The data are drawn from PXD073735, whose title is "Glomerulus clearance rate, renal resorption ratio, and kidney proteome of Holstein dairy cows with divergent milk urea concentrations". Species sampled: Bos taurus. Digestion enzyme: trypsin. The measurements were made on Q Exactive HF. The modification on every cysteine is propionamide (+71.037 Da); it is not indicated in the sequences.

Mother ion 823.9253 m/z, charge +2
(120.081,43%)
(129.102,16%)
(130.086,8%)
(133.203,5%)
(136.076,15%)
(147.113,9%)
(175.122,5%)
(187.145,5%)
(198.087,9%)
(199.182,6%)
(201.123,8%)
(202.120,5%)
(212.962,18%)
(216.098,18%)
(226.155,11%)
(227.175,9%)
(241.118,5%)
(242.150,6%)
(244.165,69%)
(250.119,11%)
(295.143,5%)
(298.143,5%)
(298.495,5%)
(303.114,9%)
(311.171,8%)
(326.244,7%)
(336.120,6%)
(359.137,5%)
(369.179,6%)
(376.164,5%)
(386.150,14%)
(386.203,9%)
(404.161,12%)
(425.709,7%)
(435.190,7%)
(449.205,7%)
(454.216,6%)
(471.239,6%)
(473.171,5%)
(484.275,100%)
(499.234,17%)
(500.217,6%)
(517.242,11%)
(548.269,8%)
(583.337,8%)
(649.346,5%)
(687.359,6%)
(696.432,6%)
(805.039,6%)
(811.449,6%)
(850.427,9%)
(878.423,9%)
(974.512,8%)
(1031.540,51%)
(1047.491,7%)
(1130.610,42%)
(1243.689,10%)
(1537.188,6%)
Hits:
1) GMNTLVGYDLVPE[Methyl]PK (confidence 90%)
Calculated monoisotopic mass: 1645.8385 Da
Precursor mass error: -1.5 ppm
Cleavages seen: 11 of 14
From protein: Cytochrome c oxidase subunit 5A, mitochondrial (COX5A, P00426)
Residues: 75-89
Species: Bos taurus
Marked peaks:
(120.081,43%) [?]
(129.102,16%) [y(1)-H2O]
(130.086,8%) [y(1)-NH3]
(133.203,5%) [?]
(136.076,15%) [imm(Y)]
(147.113,9%) [y(1)]
(175.122,5%) [?]
(187.145,5%) [?]
(198.087,9%) [NT-H2O internal]
(199.182,6%) [?]
(201.123,8%) [?]
(202.120,5%) [?]
(212.962,18%) [?]
(216.098,18%) [NT internal]
(226.155,11%) [y(2)-H2O]
(227.175,9%) [?]
(241.118,5%) [PE[Methyl] internal]
(242.150,6%) [?]
(244.165,69%) [y(2)]
(250.119,11%) [?]
(295.143,5%) [?]
(298.143,5%) [?]
(298.495,5%) [?]
(303.114,9%) [b(3)]
(311.171,8%) [?]
(326.244,7%) [?]
(336.120,6%) [GYD internal]
(359.137,5%) [?]
(369.179,6%) [?]
(376.164,5%) [a(4)]
(386.150,14%) [b(4)-H2O]
(386.203,9%) [?]
(404.161,12%) [b(4)]
(425.709,7%) [?]
(435.190,7%) [VGYD internal]
(449.205,7%) [GYDL internal]
(454.216,6%) [?]
(471.239,6%) [?]
(473.171,5%) [?]
(484.275,100%) [y(4)]
(499.234,17%) [b(5)-H2O]
(500.217,6%) [b(5)-NH3]
(517.242,11%) [b(5)]
(548.269,8%) [?]
(583.337,8%) [y(5)]
(649.346,5%) [?]
(687.359,6%) [?]
(696.432,6%) [y(6)]
(805.039,6%) [?]
(811.449,6%) [y(7)]
(850.427,9%) [?]
(878.423,9%) [?]
(974.512,8%) [y(8)]
(1031.540,51%) [y(9)]
(1047.491,7%) [b(10)-NH3]
(1130.610,42%) [y(10)]
(1243.689,10%) [y(11)]
(1537.188,6%) [?]